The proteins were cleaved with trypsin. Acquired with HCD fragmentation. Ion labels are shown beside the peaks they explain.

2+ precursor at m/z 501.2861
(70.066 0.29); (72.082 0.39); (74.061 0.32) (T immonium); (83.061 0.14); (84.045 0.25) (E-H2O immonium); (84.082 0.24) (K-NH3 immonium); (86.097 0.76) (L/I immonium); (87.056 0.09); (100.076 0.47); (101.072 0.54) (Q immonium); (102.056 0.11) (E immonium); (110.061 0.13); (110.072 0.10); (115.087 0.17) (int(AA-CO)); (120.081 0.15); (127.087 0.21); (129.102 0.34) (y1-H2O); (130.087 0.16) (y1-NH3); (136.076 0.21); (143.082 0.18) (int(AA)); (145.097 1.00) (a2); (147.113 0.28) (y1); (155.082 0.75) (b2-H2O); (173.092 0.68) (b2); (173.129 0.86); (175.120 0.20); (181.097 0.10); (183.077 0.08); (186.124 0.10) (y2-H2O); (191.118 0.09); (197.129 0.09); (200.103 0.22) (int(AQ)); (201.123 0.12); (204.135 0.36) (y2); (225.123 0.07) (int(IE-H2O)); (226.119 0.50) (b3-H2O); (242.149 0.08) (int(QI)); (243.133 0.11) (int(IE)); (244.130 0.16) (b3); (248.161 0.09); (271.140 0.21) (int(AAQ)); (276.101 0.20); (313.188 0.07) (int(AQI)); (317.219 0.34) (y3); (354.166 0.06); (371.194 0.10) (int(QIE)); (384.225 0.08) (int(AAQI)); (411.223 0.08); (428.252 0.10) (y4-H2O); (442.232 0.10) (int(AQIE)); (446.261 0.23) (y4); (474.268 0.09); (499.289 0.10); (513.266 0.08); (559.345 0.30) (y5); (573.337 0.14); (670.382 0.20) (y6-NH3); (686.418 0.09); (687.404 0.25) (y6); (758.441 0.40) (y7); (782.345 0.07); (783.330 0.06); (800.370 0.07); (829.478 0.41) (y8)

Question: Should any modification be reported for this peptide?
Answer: No, none.

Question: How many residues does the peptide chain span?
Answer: Peptide length = 10 residues.

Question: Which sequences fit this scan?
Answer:
  ATAAQIELGK: confident, 99%

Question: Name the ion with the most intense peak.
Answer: You are looking at a2 at m/z 145.097, which corresponds to the first 2 residues (AT), charge 1+, minus CO.

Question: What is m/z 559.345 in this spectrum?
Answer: Identity of m/z 559.345: y5 - the last 5 residues (IELGK), charge 1+.

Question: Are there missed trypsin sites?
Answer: No.

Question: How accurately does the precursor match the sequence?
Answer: Against the calculated m/z of 501.2849, the error is +2.3 ppm.